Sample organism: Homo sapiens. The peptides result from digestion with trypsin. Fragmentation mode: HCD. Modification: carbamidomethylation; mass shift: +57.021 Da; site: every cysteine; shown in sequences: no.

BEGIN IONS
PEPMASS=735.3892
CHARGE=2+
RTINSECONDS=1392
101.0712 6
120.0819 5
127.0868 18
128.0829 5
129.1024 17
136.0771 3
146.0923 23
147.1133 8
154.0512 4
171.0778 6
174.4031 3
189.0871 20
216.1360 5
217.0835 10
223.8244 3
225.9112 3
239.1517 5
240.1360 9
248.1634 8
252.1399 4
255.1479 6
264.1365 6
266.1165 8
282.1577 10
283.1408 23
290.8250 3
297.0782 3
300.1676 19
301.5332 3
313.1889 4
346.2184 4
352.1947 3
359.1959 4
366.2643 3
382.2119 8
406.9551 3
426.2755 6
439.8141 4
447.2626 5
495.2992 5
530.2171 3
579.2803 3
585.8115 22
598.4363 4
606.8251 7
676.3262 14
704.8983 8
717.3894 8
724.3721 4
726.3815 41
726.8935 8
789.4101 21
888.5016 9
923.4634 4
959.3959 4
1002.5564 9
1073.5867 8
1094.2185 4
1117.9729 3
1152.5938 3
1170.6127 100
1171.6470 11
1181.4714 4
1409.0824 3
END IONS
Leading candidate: [Carbamyl]-QKPANVLNDAQTK, 0.99
Theoretical neutral mass: 1468.7634 Da | Error: +0.3 ppm | Share of listed intensity explained: 52% | Bond coverage: 6 of 12 | Taxon: Homo sapiens | Measured neutral mass: 1468.764 Da
Peaks accounted for:
mz,ion
1170.6127,y11
726.3815,precursor-18^2+
283.1408,b2-17
585.8115,y11^2+
789.4101,y7
300.1676,b2
129.1024,y1-18
676.3262,y6
282.1577,b2-18
147.1133,y1
382.2119,int. PANV
248.1634,y2
101.0712,imm(Q)
447.2626,y4
359.1959,y3-17
1152.5938,y11-18